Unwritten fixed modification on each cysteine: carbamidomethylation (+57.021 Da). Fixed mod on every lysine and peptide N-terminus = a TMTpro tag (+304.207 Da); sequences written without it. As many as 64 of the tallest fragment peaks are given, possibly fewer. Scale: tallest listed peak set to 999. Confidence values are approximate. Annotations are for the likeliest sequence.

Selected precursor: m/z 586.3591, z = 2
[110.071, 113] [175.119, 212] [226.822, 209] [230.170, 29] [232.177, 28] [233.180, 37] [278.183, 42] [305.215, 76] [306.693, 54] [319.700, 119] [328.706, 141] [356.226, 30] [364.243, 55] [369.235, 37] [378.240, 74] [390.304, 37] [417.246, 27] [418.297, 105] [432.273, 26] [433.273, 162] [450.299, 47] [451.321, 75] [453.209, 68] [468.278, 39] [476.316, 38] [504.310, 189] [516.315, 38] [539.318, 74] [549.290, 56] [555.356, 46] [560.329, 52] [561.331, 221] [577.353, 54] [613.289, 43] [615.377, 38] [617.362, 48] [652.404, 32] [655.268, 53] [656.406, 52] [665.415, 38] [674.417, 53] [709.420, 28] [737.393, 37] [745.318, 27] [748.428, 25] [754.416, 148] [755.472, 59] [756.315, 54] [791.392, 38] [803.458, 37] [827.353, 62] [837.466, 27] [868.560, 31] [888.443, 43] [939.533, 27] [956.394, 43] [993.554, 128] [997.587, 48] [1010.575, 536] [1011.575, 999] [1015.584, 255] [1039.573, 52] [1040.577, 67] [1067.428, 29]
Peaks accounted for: 110.071 [imm H]; 175.119 [y1]; 305.215 [tag ion]; 369.235 [b4-H2O^2]; 378.240 [b4^2]; 390.304 [a1]; 417.246 [y3]; 418.297 [b1]; 516.315 [y4]; 555.356 [b2]; 577.353 [precursor-H2O^2]; 617.362 [y5]; 656.406 [b3]; 737.393 [y6-NH3]; 754.416 [y6]; 755.472 [b4]; 868.560 [b5]; 997.587 [b6]
Assignment: LHTVLER
Confidence: 99%
Mods: only the fixed ones
Mass error: -0.8 ppm
Bonds covered: 6 of 6
Stretches of unproven order: none
Apparently also in the isolation window: QQIEEATSDYDR [z=3] - 453.209 [y3]; 561.331 [b2]; 655.268 [y5]; 674.417 [b3]; 756.315 [y6]; 803.458 [b4]; 827.353 [y7]; 956.394 [y8]

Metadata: Proteins were cut into peptides with trypsin. MS used: Orbitrap Fusion Lumos.